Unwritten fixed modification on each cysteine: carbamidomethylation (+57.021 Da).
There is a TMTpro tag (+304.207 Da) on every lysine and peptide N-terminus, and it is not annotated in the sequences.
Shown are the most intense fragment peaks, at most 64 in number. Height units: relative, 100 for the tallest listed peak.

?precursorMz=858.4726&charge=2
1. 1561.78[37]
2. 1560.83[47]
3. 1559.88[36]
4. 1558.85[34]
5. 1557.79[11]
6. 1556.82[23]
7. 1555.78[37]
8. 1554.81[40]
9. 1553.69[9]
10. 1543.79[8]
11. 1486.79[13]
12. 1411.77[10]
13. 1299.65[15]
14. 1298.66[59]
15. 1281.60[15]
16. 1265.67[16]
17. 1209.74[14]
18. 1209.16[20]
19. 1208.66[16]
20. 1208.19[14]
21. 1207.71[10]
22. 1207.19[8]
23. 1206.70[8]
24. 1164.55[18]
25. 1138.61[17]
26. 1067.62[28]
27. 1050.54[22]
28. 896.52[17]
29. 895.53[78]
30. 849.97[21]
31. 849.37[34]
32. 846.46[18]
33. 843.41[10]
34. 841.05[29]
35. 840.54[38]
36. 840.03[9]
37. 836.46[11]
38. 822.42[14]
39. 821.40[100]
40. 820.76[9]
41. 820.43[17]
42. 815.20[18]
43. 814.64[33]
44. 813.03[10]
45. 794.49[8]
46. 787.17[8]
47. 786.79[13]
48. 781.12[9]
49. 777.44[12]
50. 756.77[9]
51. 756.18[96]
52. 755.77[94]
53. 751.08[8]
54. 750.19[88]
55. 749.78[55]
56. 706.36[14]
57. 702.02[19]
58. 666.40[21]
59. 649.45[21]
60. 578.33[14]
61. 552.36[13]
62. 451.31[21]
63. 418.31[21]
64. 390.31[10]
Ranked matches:
1) ICAGDTQNTK | 0.99
PTMs: only the fixed ones; Formula: C59[13C]14H124N16[15N]4O24S; Monoisotopic mass: 1714.9169 Da; Intensity explained: 37%; Observed mass: 1714.931 Da; Order not fixed by the main ion series: none
Peak labels: {"a1": 390.31, "b1": 418.31, "y1": 451.31, "y2": 552.36, "b2": 578.33, "b3": 649.45, "y3": 666.40, "b4": 706.36, "y4-NH3": 777.44, "y4": 794.49, "b5": 821.40, "b5 13C": 822.42, "precursor-H2O^2": 849.37, "y5": 895.53, "y5 13C": 896.52, "b7": 1050.54, "y7": 1067.62, "y8": 1138.61, "b8": 1164.55, "b9": 1265.67, "y9-NH3": 1281.60, "y9": 1298.66, "y9 13C": 1299.65}

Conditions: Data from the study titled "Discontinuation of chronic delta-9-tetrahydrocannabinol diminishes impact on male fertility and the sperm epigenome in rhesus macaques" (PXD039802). Species of origin: Macaca mulatta. Conditions of this sample: run type: fraction series; material: seminal fluid; mixed conditions: pre-THC, moderate THC, heavy THC and post-discontinuation samples plus pooled reference. enzyme=trypsin. Instrument for these spectra: Orbitrap Fusion. Fragment masses are of low resolution, good to about 0.5 m/z.